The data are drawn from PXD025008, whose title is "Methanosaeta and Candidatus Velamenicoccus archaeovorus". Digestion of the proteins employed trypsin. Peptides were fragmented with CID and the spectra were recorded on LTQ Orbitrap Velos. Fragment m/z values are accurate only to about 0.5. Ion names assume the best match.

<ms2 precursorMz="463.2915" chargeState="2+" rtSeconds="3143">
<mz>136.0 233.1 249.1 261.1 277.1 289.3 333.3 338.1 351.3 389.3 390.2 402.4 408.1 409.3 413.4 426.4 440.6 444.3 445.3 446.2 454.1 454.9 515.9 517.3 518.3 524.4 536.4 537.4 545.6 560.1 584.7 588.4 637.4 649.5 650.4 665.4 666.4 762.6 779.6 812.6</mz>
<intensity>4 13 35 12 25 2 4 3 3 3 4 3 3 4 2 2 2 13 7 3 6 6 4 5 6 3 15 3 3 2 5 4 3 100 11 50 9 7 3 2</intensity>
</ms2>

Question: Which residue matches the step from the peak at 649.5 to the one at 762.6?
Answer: Difference 113.1, in line with leucine or isoleucine (L/I) (residue mass 113.1).

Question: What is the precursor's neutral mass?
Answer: 924.568 Da, found by subtracting 1.00728 from the m/z and multiplying the difference by 2.

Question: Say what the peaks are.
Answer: 249.1 [a2] | 277.1 [b2] | 390.2 [b3] | 518.3 [y4-18] | 536.4 [y4] | 537.4 [y4+i] | 649.5 [y5] | 650.4 [y5+i] | 762.6 [y6] | 779.6 [b6]

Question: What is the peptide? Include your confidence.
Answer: YLIYIIK (high, 99%)

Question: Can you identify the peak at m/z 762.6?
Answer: The signal at m/z 762.6 is annotated y6: the last 6 residues (LIYIIK), charge 1+.

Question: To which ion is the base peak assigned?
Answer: m/z 649.5 is y5: the last 5 residues (IYIIK), charge 1+.

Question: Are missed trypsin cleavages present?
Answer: It has none.

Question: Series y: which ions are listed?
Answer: y4, y5 and y6.